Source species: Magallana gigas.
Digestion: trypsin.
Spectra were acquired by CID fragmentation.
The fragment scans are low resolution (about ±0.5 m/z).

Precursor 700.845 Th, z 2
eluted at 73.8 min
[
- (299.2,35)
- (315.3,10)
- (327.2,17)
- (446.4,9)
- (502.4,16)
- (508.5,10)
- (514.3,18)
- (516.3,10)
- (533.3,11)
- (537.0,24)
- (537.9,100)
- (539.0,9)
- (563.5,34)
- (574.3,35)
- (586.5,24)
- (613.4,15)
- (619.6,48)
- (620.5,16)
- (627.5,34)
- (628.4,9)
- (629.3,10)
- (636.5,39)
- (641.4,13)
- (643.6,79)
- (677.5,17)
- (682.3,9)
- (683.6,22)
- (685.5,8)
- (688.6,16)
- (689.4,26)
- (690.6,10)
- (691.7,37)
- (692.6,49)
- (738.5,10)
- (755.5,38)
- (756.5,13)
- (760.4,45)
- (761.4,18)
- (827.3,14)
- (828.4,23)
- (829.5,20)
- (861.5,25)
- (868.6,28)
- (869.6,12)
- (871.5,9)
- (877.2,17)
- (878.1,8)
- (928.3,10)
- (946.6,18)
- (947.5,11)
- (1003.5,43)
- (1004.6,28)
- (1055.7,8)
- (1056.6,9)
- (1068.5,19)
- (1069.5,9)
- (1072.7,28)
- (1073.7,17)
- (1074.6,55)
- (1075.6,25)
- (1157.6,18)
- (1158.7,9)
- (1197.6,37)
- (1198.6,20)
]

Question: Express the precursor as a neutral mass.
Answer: 1399.675 Da, obtained as 2 × (m/z − 1.00728).

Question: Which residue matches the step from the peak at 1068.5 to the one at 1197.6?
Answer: The spacing comes out at 129.1. That corresponds to glutamate (E), residue mass 129.0.

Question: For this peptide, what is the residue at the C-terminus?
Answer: It is lysine (K).

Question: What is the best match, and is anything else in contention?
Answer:
  YYAGWADKIEGK | 99%

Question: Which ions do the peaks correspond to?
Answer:
| m/z | ion |
|---|---|
| 446.4 | y4 |
| 574.3 | y5 |
| 689.4 | y6 |
| 760.4 | y7 |
| 946.6 | y8 |
| 1003.5 | y9 |
| 502.4 | y9++ |
| 1074.6 | y10 |
| 537.9 | y10++ |
| 619.6 | y11++ |
| 327.2 | b2 |
| 827.3 | b7 |
| 1068.5 | b9 |
| 1197.6 | b10 |
| 1056.6 | y10-H2O |
| 299.2 | a2 |
| 613.4 | a5 |
| 691.7 | precursor-H2O++ |
| 690.6 | y6 isotope |
| 761.4 | y7 isotope |
| 947.5 | y8 isotope |
| 1004.6 | y9 isotope |
| 1069.5 | b9 isotope |
| 1075.6 | y10 isotope |
| 1198.6 | b10 isotope |

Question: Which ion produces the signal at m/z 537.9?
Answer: What appears at m/z 537.9 is y10++, namely the last 10 residues (AGWADKIEGK), charge 2+.